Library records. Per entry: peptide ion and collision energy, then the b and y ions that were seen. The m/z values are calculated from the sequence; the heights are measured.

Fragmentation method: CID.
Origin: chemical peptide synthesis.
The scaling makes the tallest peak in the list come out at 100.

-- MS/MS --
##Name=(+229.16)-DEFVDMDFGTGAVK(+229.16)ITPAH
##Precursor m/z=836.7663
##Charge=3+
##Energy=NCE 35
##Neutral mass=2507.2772
324.17  16% "y3+"
345.20  7% "b1+"
425.21  6% "y4+"
448.28  2% "y6++"
474.24  4% "b2+"
497.82  2% "y7++"
533.33  2% "y8++"
538.30  2% "y5+"
561.85  3% "y9++"
612.37  3% "y10++"
621.31  8% "b3+"
640.88  3% "y11++"
714.41  23% "y12++"
720.38  12% "b4+"
771.93  6% "y13++"
894.96  1% "y15++"
895.56  11% "y6+"
944.50  1% "y16++"
966.44  4% "b6+"
986.00  31% "b14++"
994.62  7% "y7+"
1018.03  4% "y17++"
1042.54  47% "b15++"
1065.66  3% "y8+"
1081.47  31% "b7+"
1082.55  13% "y18++"
1093.07  100% "b16++"
1122.68  6% "y9+"
1141.59  4% "b17++"
1177.11  56% "b18++"
1223.73  2% "y10+"
1228.54  6% "b8+"
1280.75  1% "y11+"
1285.56  3% "b9+"
1386.61  2% "b10+"
1427.82  1% "y12+"
1514.67  3% "b12+"
1613.74  2% "b13+"

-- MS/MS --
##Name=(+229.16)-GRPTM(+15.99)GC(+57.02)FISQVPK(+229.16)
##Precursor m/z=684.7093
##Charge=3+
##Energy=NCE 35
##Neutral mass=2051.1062
237.17  3% "y2++"
376.28  9% "y1+"
394.25  1% "y5++"
423.23  4% "b6++"
443.29  2% "b2+"
450.79  2% "y6++"
473.33  100% "y2+"
503.24  3% "b7++"
572.40  11% "y3+"
576.78  7% "b8++"
633.32  21% "b9++"
641.39  2% "b4+"
676.84  4% "b10++"
700.46  13% "y4+"
740.87  45% "b11++"
756.89  1% "y11++"
787.49  16% "y5+"
788.43  7% "b5+"
790.40  58% "b12++"
838.93  2% "b13++"
900.57  3% "y6+"
1152.55  7% "b8+"
1265.63  2% "b9+"

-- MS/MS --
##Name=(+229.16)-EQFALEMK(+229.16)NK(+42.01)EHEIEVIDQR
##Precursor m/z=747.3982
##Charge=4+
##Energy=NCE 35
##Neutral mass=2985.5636
303.18  12% "y2+"
569.80  1% "y9++"
573.99  2% "b10+++"
630.36  2% "y5+"
634.34  1% "b3+"
662.69  11% "b12+++"
680.70  2% "y14+++"
705.70  28% "b13+++"
718.40  2% "b8++"
719.37  2% "y11++"
759.40  3% "y6+"
775.43  2% "b9++"
785.08  1% "y17+++"
786.41  26% "b15+++"
818.46  1% "b5+"
819.43  19% "b16+++"
857.13  6% "b17+++"
860.48  4% "b10++"
872.48  5% "y7+"
895.47  100% "b18+++"
925.00  11% "b11++"
938.16  2% "b19+++"
947.50  2% "b6+"
993.53  2% "b12++"
1001.53  2% "y8+"
1058.05  1% "b13++"

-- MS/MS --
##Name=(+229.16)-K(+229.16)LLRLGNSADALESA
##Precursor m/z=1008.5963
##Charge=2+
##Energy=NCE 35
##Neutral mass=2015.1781
587.43  3% "b1+"
627.43  2% "b7++"
670.94  2% "b8++"
700.51  2% "b2+"
706.46  4% "b9++"
715.39  3% "y14++"
763.97  100% "b10++"
799.49  15% "b11++"
813.60  2% "b3+"
856.04  12% "b12++"
920.56  43% "b13++"
964.07  7% "b14++"
969.70  2% "b4+"
1082.78  1% "b5+"
1203.60  2% "y12+"
1253.85  1% "b7+"
1316.68  2% "y13+"
1429.76  2% "y14+"
1526.94  1% "b10+"

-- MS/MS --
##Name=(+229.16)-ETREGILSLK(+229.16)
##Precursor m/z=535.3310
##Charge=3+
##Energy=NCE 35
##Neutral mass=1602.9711
308.68  19% "b3++"
359.21  52% "b1+"
373.21  11% "b4++"
376.28  67% "y1+"
401.78  26% "y5++"
458.26  37% "b6++"
460.26  22% "b2+"
489.36  48% "y2+"
558.32  7% "b8++"
572.87  19% "y8++"
576.39  100% "y3+"
614.86  19% "b9++"
623.39  70% "y9++"
689.48  52% "y4+"
802.56  7% "y5+"
859.58  11% "y6+"
915.51  7% "b6+"
988.62  7% "y7+"
1028.59  4% "b7+"

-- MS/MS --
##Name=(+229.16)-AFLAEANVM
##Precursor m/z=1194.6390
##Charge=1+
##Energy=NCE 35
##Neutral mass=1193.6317
448.28  9% "b2+"
561.36  17% "b3+"
632.40  19% "b4+"
761.44  42% "b5+"
832.48  35% "b6+"
946.52  69% "b7+"
1045.59  100% "b8+"

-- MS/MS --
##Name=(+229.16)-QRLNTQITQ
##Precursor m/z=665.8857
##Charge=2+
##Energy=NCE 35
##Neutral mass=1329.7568
248.12  15% "y2+"
358.23  4% "b1+"
371.23  5% "b4++"
421.76  5% "b5++"
485.79  89% "b6++"
487.27  5% "y8++"
514.33  5% "b2+"
542.33  71% "b7++"
592.85  100% "b8++"
627.41  5% "b3+"
741.46  5% "b4+"
842.50  5% "b5+"
970.56  24% "b6+"
973.54  5% "y8+"
1083.65  33% "b7+"
1184.69  15% "b8+"

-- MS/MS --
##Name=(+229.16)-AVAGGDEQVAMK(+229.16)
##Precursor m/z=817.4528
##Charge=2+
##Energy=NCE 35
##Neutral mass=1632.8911
301.21  43% "b1+"
376.28  52% "y1+"
400.28  52% "b2+"
471.31  43% "b3+"
507.32  39% "y2+"
528.33  17% "b4+"
553.79  4% "y8++"
578.35  52% "y3+"
585.36  13% "b5+"
617.82  17% "y10++"
677.42  26% "y4+"
700.38  100% "b6+"
805.48  22% "y5+"
829.43  22% "b7+"
934.52  74% "y6+"
957.48  30% "b8+"
1049.55  9% "y7+"
1056.55  30% "b9+"
1106.57  17% "y8+"
1127.59  30% "b10+"
1163.59  57% "y9+"
1234.63  52% "y10+"
1258.63  30% "b11+"
1333.70  26% "y11+"

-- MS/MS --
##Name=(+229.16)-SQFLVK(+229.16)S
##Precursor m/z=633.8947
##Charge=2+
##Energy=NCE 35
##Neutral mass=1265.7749
317.20  8% "b1+"
445.26  10% "b2+"
463.31  23% "y2+"
562.38  19% "y3+"
581.37  100% "b6++"
592.33  14% "b3+"
675.46  15% "y4+"
705.41  23% "b4+"
804.48  22% "b5+"
822.53  16% "y5+"
950.59  8% "y6+"